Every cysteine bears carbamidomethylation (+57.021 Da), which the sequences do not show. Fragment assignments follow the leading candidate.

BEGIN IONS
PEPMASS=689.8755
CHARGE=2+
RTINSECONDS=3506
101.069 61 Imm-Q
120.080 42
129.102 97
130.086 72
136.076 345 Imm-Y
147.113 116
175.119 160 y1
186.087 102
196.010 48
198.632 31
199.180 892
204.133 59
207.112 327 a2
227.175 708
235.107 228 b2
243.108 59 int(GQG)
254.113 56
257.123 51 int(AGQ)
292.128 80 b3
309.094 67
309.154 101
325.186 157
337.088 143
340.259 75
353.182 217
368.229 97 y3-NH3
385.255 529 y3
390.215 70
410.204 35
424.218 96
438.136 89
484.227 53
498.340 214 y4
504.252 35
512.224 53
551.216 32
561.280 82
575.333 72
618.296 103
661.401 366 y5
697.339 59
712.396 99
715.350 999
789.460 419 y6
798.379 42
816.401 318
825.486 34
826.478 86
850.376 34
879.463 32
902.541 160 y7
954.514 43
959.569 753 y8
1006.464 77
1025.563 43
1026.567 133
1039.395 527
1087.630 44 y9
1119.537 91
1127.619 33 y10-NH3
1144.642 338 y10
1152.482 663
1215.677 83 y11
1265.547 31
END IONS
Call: YAGQGLQYLPLR, probability 99%
Chemical formula: C64H99N17O17
Calculated monoisotopic mass: 1377.7405 Da
Bond coverage: 10 of 11
Taxon: Sordaria macrospora
Precursor neutral mass: 1377.736 Da

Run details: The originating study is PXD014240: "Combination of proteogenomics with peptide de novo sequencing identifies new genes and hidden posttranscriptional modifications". The sample under study is from Sordaria macrospora. The sample: strain: R19027 (wild type); genotype: wild type; genome: PRJNA391581; material: mycelium; time: 7 days; medium: BMM liquid medium; method: trypsin digestion, pH 8. The enzyme used for digestion was trypsin.